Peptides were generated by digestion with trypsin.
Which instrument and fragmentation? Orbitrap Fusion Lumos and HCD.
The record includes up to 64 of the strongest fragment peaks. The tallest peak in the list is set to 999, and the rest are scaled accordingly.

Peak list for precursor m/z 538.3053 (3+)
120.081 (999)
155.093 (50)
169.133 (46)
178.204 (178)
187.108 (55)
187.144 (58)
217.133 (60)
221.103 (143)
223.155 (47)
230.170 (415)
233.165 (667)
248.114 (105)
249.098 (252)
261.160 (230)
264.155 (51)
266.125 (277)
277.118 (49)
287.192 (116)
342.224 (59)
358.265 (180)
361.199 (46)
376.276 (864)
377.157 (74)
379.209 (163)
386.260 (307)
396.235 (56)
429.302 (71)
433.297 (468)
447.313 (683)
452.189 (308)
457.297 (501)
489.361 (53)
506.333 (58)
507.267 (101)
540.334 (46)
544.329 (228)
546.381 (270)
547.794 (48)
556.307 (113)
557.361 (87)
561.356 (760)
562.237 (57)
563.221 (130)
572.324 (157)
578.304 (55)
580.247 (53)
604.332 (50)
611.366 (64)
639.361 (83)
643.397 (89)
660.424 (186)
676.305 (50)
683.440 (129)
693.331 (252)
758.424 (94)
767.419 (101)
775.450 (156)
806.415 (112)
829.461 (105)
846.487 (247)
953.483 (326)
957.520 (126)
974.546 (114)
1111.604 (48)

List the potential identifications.
  FLLQHQADVNAK(tmt), 99%

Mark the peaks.
imm. F = 120.081, cleaved tag = 230.170, a2 = 233.165, b2 = 261.160, int. QH = 266.125, y1-H2O = 358.265, y1 = 376.276, int. LQH = 379.209, y2-H2O = 429.302, y2 = 447.313, int. HQAD = 452.189, int. LQHQ = 507.267, y3-NH3 = 544.329, y8-NH3 2+ = 547.794, y8 2+ = 556.307, y3 = 561.356, a5 = 611.366, b5 = 639.361, y4-NH3 = 643.397, y4 = 660.424, y5-NH3 = 758.424, b6 = 767.419, y5 = 775.450, y6-NH3 = 829.461, y6 = 846.487, b8 = 953.483, y7-NH3 = 957.520, y7 = 974.546, y8 = 1111.604

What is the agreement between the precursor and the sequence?
m/z (calc) = 538.3051; error = +0.3 ppm.